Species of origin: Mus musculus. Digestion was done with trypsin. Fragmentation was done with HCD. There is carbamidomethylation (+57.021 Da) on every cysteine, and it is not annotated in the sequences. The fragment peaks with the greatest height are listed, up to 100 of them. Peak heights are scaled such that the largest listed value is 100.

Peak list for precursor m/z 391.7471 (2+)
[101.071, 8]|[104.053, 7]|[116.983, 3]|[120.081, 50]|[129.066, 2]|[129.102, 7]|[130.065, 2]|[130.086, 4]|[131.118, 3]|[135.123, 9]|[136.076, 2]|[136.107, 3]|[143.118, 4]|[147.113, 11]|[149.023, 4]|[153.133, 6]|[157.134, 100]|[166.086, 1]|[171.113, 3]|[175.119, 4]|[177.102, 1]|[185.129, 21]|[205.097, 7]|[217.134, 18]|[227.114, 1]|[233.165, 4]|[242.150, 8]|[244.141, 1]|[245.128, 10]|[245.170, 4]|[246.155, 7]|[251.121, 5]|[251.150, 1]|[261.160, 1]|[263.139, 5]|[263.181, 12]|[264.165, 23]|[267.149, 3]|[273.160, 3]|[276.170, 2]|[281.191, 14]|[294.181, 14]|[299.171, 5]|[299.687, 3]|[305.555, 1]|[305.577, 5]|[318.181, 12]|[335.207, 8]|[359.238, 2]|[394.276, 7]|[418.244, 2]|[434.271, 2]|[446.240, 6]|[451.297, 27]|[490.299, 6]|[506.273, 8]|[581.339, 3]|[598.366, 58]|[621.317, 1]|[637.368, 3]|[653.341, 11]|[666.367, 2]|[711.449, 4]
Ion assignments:
mz,ion
157.134,a2
598.366,y5
120.081,imm. F
451.297,y4
264.165,y2-NH3
185.129,b2
281.191,y2
318.181,internal-LFG
263.181,y2-H2O
135.123,y1-H2O
101.071,imm. Q
242.150,internal-LQ
394.276,y3
205.097,internal-FG
153.133,y1
446.240,internal-FGLQ
299.171,internal-GLQ
233.165,internal-LF-CO
143.118,internal-GL-CO
711.449,y6
581.339,y5-NH3
136.107,y1-NH3
171.113,internal-GL
299.687,y5++
434.271,y4-NH3
177.102,internal-FG-CO
261.160,internal-LF
Suggested sequence: ALFGLQK[Label:13C(6)]
Confidence: 99%
Modifications: a heavy SILAC label on K7 | Calculated monoisotopic mass: 781.4794 Da | Bond coverage: 6 of 6 | Source protein: EGF-like repeat and discoidin I-like domain-containing protein 3 (Edil3, O35474) | Location: 182-188 | Protein's organism: Mus musculus | Measured neutral mass: 781.480 Da